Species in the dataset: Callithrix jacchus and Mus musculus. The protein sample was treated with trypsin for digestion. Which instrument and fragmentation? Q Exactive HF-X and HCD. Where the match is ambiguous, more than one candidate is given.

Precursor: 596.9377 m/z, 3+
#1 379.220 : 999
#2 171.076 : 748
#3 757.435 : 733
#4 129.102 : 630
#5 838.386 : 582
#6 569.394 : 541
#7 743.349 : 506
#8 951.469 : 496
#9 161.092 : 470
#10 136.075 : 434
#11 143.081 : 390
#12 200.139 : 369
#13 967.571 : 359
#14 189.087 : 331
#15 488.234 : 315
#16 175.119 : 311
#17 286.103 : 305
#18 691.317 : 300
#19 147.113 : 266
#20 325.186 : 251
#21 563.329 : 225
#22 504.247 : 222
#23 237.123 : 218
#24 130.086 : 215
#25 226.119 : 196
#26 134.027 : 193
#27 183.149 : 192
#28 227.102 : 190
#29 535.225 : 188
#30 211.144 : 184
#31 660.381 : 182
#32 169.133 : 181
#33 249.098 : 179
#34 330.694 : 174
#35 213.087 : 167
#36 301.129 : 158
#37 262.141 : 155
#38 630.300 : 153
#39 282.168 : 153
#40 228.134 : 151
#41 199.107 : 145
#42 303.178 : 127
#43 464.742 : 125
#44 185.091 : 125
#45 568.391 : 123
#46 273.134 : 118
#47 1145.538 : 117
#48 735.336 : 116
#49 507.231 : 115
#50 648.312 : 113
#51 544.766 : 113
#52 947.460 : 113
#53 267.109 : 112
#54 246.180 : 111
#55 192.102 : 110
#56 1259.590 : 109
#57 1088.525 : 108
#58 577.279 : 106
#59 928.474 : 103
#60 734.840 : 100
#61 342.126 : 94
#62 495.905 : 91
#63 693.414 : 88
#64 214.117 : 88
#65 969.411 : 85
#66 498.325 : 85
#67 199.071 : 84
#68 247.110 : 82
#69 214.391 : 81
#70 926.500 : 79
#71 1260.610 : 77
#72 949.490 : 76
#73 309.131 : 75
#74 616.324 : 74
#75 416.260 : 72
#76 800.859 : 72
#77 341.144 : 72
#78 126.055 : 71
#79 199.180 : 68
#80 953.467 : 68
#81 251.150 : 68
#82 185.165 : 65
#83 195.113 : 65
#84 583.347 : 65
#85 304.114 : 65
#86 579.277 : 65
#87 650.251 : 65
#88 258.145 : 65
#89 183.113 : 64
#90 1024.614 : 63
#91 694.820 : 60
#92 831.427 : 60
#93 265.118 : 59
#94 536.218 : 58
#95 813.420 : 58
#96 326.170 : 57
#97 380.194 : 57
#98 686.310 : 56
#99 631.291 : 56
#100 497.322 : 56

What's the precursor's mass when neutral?
Using (m/z − 1.00728) × 3, the mass is 1787.791 Da.

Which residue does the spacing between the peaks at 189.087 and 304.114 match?
Spacing 115.027 -> aspartate (D), residue mass 115.027.

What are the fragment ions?
175.119 -> y1+ +R, 303.178 -> y2+ +Q, 416.260 -> y3+ +I, 577.279 -> y4+ +C(+58.01), 691.317 -> y5+ +N, 838.386 -> y6+ +F, 951.469 -> y7+ +L, 1088.525 -> y8+ +H, 544.766 -> y8++, 1145.538 -> y9+ +G, 1259.590 -> y10+ +N, 630.300 -> y10++, 694.820 -> y11++ +E, 743.349 -> y12++ +P, 800.859 -> y13++ +D, 189.087 -> b2+ +ST, 304.114 -> b3+ +D, 686.310 -> y11-NH3++, 734.840 -> y12-NH3++, 171.076 -> b2-H2O+, 286.103 -> b3-H2O+, 161.092 -> a2+, 309.131 -> int. NGH, 341.144 -> int. PEN, 342.126 -> int. DPE, 535.225 -> int. PENGH, 536.218 -> int. LFNC(+58.01), 648.312 -> int. PENGHL, 735.336 -> y12-NH3++ M+1

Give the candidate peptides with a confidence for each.
STDPENGHLFNC(+58.01)IQR, 0.99

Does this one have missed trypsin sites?
Zero missed sites.

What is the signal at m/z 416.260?
The identity of the m/z 416.260 peak is y3+: the last 3 residues (IQR), charge 1+.

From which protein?
Glutathione S-transferase 3, mitochondrial (MGST3, U3F5B8, Callithrix jacchus), residues 45 to 59.